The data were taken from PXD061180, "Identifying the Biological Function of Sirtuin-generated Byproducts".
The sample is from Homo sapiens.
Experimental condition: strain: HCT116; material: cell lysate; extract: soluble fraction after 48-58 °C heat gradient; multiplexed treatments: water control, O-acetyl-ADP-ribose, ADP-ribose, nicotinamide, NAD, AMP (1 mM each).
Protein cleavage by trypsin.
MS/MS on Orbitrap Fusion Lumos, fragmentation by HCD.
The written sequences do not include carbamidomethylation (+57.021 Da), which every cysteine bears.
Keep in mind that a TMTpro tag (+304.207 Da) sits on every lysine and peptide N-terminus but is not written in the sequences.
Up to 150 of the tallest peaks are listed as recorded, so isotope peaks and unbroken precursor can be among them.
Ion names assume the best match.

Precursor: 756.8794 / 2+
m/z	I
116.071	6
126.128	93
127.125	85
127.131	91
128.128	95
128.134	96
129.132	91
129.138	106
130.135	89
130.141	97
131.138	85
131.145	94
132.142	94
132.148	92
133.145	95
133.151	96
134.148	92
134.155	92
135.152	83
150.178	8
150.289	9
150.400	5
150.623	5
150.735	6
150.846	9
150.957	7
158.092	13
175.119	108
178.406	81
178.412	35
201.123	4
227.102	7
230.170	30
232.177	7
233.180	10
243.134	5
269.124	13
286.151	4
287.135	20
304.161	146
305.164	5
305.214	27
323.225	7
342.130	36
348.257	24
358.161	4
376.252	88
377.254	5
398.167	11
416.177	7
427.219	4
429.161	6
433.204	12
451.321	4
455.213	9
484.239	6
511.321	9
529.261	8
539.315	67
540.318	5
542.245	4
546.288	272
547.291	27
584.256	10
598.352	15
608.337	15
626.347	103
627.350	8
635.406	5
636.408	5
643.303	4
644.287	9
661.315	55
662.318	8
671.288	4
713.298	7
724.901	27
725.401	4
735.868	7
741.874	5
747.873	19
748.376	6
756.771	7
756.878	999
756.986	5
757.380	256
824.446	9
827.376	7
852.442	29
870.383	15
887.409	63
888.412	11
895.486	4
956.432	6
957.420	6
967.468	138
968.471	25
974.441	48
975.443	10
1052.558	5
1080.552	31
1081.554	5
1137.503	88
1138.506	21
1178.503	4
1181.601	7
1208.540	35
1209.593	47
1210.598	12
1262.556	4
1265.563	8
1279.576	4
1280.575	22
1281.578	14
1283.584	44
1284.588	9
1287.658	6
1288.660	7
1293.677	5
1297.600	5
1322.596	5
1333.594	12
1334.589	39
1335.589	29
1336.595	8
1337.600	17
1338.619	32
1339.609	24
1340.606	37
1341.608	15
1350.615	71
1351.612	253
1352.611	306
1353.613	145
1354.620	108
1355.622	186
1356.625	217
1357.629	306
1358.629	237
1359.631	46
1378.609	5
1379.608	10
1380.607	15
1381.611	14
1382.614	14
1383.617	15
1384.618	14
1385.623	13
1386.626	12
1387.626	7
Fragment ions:
ion	m/z
reporter	126.128
reporter	127.125
reporter	127.131
reporter	128.128
reporter	128.134
reporter	129.132
reporter	129.138
reporter	130.135
reporter	130.141
reporter	131.138
reporter	131.145
reporter	132.142
reporter	132.148
reporter	133.145
reporter	133.151
reporter	134.148
reporter	134.155
reporter	135.152
y1-NH3	158.092
y1	175.119
int PE	227.102
int LE	243.134
y2-H2O	286.151
y2-NH3	287.135
y2	304.161
y2 iso1	305.164
cleaved tag	305.214
int PED	342.130
a1	348.257
int EDL	358.161
b1	376.252
b1 iso1	377.254
y3-NH3	416.177
int SPED	429.161
y3	433.204
int PEDL	455.213
a2	511.321
y4-NH3	529.261
b2	539.315
b2 iso1	540.318
y4	546.288
y4 iso1	547.291
int PEDLE	584.256
a3	598.352
b3-H2O	608.337
b3	626.347
b3 iso1	627.350
y5-H2O	643.303
y5-NH3	644.287
y5	661.315
y5 iso1	662.318
int PEDLEE	713.298
p-H2O++	747.873
p-H2O++ iso1	748.376
p++	756.878
p++ iso1	757.380
a5	824.446
b5	852.442
y7-NH3	870.383
y7	887.409
y7 iso1	888.412
y8-H2O	956.432
y8-NH3	957.420
b6	967.468
b6 iso1	968.471
y8	974.441
y8 iso1	975.443
a7	1052.558
b7	1080.552
b7 iso1	1081.554
y9	1137.503
y9 iso1	1138.506
a8	1181.601
b8	1209.593
b8 iso1	1210.598
Assignment: AYSPEDLEER (0.99)
Modified residues: only the fixed ones
Monoisotopic mass: 1511.7428 Da
Precursor mass error: +0.9 ppm
Explained intensity: 63%
Bond coverage: 8 of 9
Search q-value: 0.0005
Source protein: Gem-associated protein 6 (GEMIN6, Q8WXD5)
Observed mass: 1511.744 Da
Residues the ladder does not order: P4-E5